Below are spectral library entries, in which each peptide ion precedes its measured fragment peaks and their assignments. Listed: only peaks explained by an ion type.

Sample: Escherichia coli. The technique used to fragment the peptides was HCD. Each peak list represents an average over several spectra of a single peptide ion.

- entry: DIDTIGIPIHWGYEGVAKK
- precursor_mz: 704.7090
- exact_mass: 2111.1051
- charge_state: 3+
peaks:
147.113 = 11 y1
187.072 = 5 EG internal
187.145 = 6 TI-CO internal
200.140 = 9 AK internal
201.124 = 100 a2
215.140 = 12 TI internal
217.083 = 15 DT internal
228.135 = 3 GVA internal
229.119 = 29 b2
251.151 = 4 IH internal
268.167 = 6 GIP internal
272.164 = 7 TIG internal
275.209 = 6 y2
286.141 = 4 EGV internal
344.146 = 10 b3
346.246 = 5 y3
348.204 = 8 PIH internal
387.189 = 17 DTIG internal
427.183 = 20 b4-H2O
445.192 = 16 b4
502.337 = 4 y5
540.268 = 6 b5-H2O
587.806 = 21 y10^2
692.875 = 52 y12^2
749.416 = 6 y13^2
777.929 = 20 y14^2
834.464 = 14 y15^2
851.467 = 16 y8
884.994 = 6 y16^2
934.001 = 4 y17-NH3^2
942.507 = 13 y17^2
1037.547 = 21 y9
1174.608 = 13 y10
1384.743 = 27 y12
Conf.: secure